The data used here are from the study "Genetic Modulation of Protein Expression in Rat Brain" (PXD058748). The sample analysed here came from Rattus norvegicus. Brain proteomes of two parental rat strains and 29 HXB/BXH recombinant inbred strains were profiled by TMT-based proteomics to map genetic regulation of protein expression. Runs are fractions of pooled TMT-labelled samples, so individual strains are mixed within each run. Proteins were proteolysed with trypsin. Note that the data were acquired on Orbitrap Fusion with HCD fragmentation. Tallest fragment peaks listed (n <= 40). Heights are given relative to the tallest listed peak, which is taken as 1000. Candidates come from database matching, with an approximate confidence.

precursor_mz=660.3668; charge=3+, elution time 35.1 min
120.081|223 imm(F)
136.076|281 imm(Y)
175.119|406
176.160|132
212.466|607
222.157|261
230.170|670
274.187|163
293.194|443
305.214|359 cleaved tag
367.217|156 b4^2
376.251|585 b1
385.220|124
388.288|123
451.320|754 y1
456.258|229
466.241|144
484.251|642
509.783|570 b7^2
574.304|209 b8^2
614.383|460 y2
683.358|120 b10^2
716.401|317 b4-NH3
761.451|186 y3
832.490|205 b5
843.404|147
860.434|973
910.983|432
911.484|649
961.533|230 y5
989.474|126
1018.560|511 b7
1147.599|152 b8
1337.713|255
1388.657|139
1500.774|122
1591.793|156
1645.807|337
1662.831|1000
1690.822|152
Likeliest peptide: [TMTpro]-ASNRVADEAFYK[TMTpro], almost certain, 99%
PTMs: a TMTpro tag on the N-terminus and a TMTpro tag on K12; Theoretical neutral mass: 1978.0769 Da; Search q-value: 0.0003; Protein: Clathrin light chain A (Clta, P08081); Location: 159-170; Organism: Rattus norvegicus; Precursor neutral mass: 1978.079 Da; Stretches of unproven order: S2-R4, A6-D7